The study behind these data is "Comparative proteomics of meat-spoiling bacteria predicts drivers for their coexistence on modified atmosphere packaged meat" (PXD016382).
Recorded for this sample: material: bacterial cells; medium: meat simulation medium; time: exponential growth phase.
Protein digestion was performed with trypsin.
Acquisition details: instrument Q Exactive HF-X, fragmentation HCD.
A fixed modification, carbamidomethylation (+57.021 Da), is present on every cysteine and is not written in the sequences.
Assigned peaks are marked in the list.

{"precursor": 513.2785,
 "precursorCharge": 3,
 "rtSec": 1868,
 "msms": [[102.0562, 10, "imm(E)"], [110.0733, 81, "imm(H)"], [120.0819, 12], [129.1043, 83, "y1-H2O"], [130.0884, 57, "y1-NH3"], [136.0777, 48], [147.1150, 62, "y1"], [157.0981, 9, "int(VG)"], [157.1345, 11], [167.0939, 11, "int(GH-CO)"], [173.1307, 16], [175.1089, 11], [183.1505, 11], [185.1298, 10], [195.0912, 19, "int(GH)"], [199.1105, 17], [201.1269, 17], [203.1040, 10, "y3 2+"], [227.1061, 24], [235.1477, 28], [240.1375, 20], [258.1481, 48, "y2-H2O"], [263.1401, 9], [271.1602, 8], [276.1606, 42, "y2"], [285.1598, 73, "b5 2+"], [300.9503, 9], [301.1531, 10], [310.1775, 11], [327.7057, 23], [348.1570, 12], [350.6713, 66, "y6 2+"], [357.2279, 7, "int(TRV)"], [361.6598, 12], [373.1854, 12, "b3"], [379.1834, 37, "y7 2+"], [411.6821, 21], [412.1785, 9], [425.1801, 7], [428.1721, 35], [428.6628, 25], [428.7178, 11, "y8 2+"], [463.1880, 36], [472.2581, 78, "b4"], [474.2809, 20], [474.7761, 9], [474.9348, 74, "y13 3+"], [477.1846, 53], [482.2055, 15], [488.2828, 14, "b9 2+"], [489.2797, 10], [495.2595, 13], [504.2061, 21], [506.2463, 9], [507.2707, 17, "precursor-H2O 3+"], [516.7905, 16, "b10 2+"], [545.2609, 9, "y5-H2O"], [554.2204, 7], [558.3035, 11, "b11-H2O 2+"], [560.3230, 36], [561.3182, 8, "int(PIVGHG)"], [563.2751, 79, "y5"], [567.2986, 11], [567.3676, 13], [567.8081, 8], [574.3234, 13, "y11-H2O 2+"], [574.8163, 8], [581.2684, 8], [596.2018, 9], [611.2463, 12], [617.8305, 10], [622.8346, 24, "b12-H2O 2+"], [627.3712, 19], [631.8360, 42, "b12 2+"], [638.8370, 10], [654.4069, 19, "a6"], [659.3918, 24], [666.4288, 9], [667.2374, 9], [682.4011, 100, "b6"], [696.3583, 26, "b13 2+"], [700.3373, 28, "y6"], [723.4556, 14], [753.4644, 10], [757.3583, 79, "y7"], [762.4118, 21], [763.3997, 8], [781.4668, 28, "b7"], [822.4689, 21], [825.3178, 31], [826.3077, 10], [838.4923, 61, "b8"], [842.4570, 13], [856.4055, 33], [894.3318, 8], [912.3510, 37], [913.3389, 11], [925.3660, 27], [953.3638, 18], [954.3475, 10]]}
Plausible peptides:
1. DTRVPIVGHGTEEK | 99%
PTMs: none
Precursor mass error: +15.6 ppm
Intensity explained: 56%
Bond coverage: 12 of 13
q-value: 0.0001
Observed mass: 1536.814 Da